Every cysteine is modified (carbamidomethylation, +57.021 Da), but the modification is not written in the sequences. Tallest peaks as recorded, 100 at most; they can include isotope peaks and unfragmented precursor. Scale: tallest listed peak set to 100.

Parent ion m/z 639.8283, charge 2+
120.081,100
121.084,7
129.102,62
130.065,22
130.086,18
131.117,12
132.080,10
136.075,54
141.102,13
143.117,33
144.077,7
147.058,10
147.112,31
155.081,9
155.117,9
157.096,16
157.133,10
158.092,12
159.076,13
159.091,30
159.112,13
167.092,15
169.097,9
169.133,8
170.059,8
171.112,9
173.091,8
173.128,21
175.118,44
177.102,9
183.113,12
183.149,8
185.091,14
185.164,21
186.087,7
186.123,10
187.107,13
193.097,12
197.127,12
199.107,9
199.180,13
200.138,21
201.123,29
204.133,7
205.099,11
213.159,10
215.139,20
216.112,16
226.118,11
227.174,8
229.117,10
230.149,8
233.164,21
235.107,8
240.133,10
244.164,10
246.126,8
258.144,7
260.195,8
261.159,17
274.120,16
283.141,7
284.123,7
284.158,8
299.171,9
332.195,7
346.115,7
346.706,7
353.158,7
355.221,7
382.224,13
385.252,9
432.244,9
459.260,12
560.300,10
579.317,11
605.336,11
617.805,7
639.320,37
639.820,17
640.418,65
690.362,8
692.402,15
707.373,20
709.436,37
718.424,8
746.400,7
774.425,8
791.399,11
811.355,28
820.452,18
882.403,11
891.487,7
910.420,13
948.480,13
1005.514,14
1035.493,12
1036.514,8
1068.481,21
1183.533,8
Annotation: 147.112 y1; 204.133 y2; 432.244 y4; 560.300 y5; 707.373 y6; 820.452 y7; 891.487 y8; 274.120 b2; 129.102 y1-H2O; 130.086 y1-NH3; 186.123 y2-H2O; 187.107 y2-NH3; 246.126 a2; 120.081 Imm-F; 121.084 Imm-F iso1
Suggested sequence: ICNALFQDLGK - firm, 99%
Theoretical neutral mass: 1277.6438 Da

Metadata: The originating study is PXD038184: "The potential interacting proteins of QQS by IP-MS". organism=Arabidopsis thaliana. Conditions of this sample: material: anthers; time: flower stage 12-15; extract: immunoprecipitate. Digestion protease: trypsin. The fragmentation method was HCD, and the measurements were made on LTQ.